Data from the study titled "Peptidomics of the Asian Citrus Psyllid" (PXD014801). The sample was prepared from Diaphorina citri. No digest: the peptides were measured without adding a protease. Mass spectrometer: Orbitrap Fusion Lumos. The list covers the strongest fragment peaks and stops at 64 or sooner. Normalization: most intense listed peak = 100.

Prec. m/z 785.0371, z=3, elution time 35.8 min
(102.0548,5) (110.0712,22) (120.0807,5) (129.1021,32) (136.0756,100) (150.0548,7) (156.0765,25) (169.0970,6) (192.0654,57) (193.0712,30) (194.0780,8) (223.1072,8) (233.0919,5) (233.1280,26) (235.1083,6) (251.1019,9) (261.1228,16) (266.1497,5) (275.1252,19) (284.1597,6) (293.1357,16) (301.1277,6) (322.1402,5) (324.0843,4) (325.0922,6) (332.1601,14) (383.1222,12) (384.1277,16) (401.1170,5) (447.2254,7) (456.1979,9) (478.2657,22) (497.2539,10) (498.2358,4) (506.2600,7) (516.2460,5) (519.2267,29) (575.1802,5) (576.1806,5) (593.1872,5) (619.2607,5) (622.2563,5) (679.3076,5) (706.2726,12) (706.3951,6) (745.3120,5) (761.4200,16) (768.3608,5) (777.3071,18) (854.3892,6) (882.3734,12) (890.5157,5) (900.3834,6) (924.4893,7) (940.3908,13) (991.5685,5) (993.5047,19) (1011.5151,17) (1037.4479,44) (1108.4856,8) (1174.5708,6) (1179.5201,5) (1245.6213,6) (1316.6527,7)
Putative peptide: KSYVPSVYSYAAPYASYYHH
Confidence: confident, 99%
Calculated mass: 2352.0851 Da
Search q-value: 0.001
Protein: Cuticle protein 12.5-like (LOC103511709, A0A1S3D5E8)
Order taken from the database: K1-V4, P5-V7, Y14-S16
Matched peaks:
m/z 110.07: immonium H
m/z 136.08: immonium Y
m/z 156.08: y1
m/z 169.10: internal-AP
m/z 223.11: internal-SY-CO
m/z 233.09: internal-SY-H2O
m/z 233.13: internal-PY-CO
m/z 235.11: internal-YA
m/z 251.10: internal-SY
m/z 261.12: internal-PY
m/z 266.15: internal-VPS-H2O
m/z 275.13: y2-H2O
m/z 284.16: internal-VPS
m/z 293.14: y2
m/z 301.13: internal-YH
m/z 322.14: internal-SYA
m/z 332.16: internal-APY
m/z 447.23: internal-SYVP
m/z 456.20: y3
m/z 478.27: b4
m/z 497.25: b9-H2O(2+)
m/z 506.26: b9(2+)
m/z 519.23: y8(2+)
m/z 619.26: y4
m/z 761.42: b7
m/z 924.49: b8
m/z 940.39: y7
m/z 993.50: b9-H2O
m/z 1011.52: b9
m/z 1037.45: y8
m/z 1108.49: y9
m/z 1174.57: b10
m/z 1179.52: y10
m/z 1245.62: b11
m/z 1316.65: b12